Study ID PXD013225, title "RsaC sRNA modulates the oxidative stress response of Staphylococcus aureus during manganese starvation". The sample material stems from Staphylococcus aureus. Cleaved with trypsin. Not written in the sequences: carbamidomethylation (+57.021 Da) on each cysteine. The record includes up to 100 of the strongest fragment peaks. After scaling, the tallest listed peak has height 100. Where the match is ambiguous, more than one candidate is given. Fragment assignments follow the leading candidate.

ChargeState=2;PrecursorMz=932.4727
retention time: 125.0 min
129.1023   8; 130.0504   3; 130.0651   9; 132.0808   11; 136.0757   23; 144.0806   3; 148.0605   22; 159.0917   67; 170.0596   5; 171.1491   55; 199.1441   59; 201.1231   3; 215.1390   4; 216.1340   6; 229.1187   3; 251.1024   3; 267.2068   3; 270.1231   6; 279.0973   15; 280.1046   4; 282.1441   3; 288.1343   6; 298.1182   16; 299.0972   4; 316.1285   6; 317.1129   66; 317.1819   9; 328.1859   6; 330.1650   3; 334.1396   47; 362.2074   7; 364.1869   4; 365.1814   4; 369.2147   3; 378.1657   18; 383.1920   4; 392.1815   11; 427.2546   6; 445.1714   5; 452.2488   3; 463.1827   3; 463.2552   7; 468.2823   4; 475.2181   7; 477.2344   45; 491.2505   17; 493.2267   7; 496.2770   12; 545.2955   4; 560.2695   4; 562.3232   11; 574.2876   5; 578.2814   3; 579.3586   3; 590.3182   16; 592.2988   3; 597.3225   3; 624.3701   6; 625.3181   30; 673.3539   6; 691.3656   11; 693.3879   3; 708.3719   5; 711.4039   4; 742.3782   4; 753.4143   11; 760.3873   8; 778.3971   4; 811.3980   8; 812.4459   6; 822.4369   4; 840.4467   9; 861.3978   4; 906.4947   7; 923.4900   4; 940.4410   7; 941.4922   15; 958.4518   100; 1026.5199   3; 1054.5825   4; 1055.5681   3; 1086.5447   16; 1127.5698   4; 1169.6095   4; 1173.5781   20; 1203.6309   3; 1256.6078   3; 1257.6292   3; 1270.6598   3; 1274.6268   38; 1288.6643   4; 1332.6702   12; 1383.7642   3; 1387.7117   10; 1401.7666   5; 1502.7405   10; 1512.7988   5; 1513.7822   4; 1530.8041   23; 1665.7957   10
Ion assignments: 148.0605 (y1 +E); 334.1396 (y2 +W); 463.1827 (y3 +E); 861.3978 (y7); 958.4518 (y8 +P); 1086.5447 (y9 +K); 1173.5781 (y10 +S); 1274.6268 (y11 +T); 1387.7117 (y12 +I); 1502.7405 (y13 +D); 1665.7957 (y14 +Y); 199.1441 (b2 +VV); 362.2074 (b3 +Y); 477.2344 (b4 +D); 590.3182 (b5 +I); 691.3656 (b6 +T); 778.3971 (b7 +S); 906.4947 (b8 +K); 1401.7666 (b13); 1530.8041 (b14 +E); 130.0504 (y1-H2O); 316.1285 (y2-H2O); 445.1714 (y3-H2O); 940.4410 (y8-H2O); 1256.6078 (y11-H2O); 673.3539 (b6-H2O); 760.3873 (b7-H2O); 1169.6095 (b11-H2O); 1270.6598 (b12-H2O); 1383.7642 (b13-H2O); 1512.7988 (b14-H2O); 1513.7822 (b14-NH3); 171.1491 (a2); 562.3232 (a5); 201.1231 (internal-DI-CO); 215.1390 (internal-IT); 216.1340 (internal-SK); 229.1187 (internal-DI); 251.1024 (internal-YD-CO); 279.0973 (internal-YD); 282.1441 (internal-PPS); 317.1819 (internal-TSK); 330.1650 (internal-DIT); 378.1657 (internal-VYD); 383.1920 (internal-PPST); 392.1815 (internal-YDI); 491.2505 (internal-VYDI); 493.2267 (internal-YDIT); 496.2770 (internal-PPSTI); 625.3181 (internal-PPSTIE); 136.0757 (Imm-Y); 159.0917 (Imm-W)
What it could be:
1. VVYDITSKPPSTIEWE (confidence 0.99)
Elemental formula: C86H130N18O28; Precursor error: +0.3 ppm; Protein: GMP synthase [glutamine-hydrolyzing] (guaA, P64296); Residues: 498-513; Organism: Staphylococcus aureus; Measured neutral mass: 1862.931 Da; Order taken from the database: P10-I13